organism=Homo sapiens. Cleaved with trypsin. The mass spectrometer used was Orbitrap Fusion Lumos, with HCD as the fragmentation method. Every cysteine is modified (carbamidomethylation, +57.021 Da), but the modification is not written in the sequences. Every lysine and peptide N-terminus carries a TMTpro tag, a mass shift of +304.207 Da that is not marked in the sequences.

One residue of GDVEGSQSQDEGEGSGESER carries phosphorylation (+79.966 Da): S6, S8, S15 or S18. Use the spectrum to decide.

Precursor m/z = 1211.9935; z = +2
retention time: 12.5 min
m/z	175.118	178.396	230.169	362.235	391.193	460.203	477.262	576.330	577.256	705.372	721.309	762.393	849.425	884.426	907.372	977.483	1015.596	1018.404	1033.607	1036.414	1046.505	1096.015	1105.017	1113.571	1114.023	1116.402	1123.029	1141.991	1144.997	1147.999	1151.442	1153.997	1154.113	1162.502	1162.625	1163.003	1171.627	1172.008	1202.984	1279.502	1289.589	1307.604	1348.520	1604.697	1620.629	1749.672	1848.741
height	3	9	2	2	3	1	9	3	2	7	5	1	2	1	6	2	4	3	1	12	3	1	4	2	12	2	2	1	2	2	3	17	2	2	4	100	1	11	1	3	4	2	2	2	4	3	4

site: S8 | peptide: GDVEGSQS[Phospho]QDEGEGSGESER. b(6) at 849.425 and b(7) at 977.483 will fit S8 but will not fit S6. The modification must be on S8, not on S15, to fit y(7) at 721.309, y(9) at 907.372 and y(10) at 1036.414. S8, not S18, is consistent with y(7) at 721.309, y(9) at 907.372 and y(10) at 1036.414.

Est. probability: 99%
Peak identities: parent-H3PO4++ (1163.00), y(10) (1036.41), b(2) (477.26), b(4) (705.37), y(9) (907.37), y(7) (721.31), b(10)-H3PO4 (1289.59), y(16)-H3PO4 (1620.63), y(18)-H3PO4 (1848.74), b(8)-H3PO4 (1046.51), y(11) (1151.44), y(1) (175.12), b(3) (576.33), y(10)-H2O (1018.40), y(3) (391.19), y(12) (1279.50), y(17)-H3PO4 (1749.67), y(13)-H3PO4 (1348.52), y(5) (577.26), b(7) (977.48), b(6) (849.43), b(1) (362.24), b(13)-H3PO4 (1604.70), parent-H2O++ (1202.98), b(5) (762.39)